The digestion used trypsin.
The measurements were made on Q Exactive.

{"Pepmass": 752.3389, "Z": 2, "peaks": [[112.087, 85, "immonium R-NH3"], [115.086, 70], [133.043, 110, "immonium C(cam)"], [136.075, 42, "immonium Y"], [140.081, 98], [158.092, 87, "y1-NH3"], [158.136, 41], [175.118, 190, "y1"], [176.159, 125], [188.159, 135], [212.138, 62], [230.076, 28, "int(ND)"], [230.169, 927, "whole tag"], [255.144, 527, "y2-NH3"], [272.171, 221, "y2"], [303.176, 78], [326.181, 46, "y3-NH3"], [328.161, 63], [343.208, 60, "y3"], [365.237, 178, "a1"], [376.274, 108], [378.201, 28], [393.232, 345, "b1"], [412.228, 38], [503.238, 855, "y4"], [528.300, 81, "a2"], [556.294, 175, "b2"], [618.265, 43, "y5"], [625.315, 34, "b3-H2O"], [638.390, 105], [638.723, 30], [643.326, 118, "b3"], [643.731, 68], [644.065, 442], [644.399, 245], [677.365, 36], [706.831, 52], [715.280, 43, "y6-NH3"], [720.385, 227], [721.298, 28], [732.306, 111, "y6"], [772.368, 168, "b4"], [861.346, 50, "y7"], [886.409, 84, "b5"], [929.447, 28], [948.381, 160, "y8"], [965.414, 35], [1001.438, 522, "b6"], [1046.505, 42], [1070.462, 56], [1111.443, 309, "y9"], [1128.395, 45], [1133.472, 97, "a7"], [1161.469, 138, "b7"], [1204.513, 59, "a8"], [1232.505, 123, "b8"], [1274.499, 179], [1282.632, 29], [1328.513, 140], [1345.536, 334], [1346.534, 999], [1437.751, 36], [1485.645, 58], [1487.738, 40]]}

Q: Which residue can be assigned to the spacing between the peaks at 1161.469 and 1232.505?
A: They sit 71.036 apart, and that matches alanine (A) (residue mass 71.037).

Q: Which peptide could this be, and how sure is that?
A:
  (tmt)-YYSENDC(cam)APR (99%)